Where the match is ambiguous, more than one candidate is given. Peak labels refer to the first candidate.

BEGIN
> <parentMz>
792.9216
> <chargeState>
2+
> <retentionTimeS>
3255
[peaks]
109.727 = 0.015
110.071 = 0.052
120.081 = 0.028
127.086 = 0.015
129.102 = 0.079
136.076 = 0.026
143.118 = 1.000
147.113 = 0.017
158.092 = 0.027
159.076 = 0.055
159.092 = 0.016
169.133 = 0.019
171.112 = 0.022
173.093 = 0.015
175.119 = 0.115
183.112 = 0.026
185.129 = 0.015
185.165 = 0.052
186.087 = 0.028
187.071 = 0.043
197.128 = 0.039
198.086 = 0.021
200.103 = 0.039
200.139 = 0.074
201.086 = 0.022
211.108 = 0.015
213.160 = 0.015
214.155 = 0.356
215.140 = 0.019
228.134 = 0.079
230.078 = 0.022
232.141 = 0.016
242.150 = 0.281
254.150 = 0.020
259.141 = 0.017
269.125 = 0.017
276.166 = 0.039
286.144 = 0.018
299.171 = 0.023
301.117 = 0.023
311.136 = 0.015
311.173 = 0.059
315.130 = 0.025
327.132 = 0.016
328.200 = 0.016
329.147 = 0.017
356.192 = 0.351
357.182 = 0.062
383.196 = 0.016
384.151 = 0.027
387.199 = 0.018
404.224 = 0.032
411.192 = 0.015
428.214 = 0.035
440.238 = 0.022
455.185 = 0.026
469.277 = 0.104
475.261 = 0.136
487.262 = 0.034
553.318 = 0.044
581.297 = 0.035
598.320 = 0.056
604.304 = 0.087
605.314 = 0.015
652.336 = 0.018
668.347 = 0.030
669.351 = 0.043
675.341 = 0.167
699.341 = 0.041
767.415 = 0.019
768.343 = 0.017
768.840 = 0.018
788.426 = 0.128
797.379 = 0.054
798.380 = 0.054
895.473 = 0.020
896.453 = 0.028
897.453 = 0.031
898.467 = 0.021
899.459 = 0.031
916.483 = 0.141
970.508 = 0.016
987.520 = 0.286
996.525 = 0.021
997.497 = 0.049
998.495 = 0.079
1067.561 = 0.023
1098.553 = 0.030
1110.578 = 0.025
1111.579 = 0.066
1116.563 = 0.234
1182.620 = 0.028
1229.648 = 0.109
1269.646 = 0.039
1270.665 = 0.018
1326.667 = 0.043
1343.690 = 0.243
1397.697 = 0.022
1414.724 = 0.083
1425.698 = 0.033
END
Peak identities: 175.119 (y1) | 276.166 (y2) | 404.224 (y3) | 475.261 (y4) | 604.304 (y5) | 675.341 (y6) | 788.426 (y7) | 916.483 (y8) | 987.520 (y9) | 1116.563 (y10) | 1229.648 (y11) | 1343.690 (y12) | 1414.724 (y13) | 171.112 (b1) | 242.150 (b2) | 356.192 (b3) | 469.277 (b4) | 598.320 (b5) | 669.351 (b6) | 1110.578 (b10) | 158.092 (y1-NH3) | 259.141 (y2-NH3) | 387.199 (y3-NH3) | 898.467 (y8-H2O) | 899.459 (y8-NH3) | 1098.553 (y10-H2O) | 1326.667 (y12-NH3) | 1397.697 (y13-NH3) | 581.297 (b5-NH3) | 143.118 (a1) | 214.155 (a2) | 328.200 (a3) | 173.093 (int EA-CO) | 185.129 (int LA) | 186.087 (int AN) | 200.103 (int AQ) | 200.139 (int NL-CO) | 201.086 (int EA) | 228.134 (int NL) | 299.171 (int ANL) | 311.136 (int EAQ-H2O) | 329.147 (int EAQ) | 428.214 (int ANLE)
Call: [Carbamidomethyl]-IANLEAQLAEAQTR
Confidence in the match: 90%
Alternative assignments: none
Elemental formula: C66H113N21O24
Monoisotopic mass: 1583.8267 Da
Matched intensity: 73%
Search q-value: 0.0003
Observed mass: 1583.829 Da
Order taken from the database: none

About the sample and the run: The sample derives from Escherichia coli. The digest was prepared with trypsin. Instrument and fragmentation method: Q Exactive, HCD.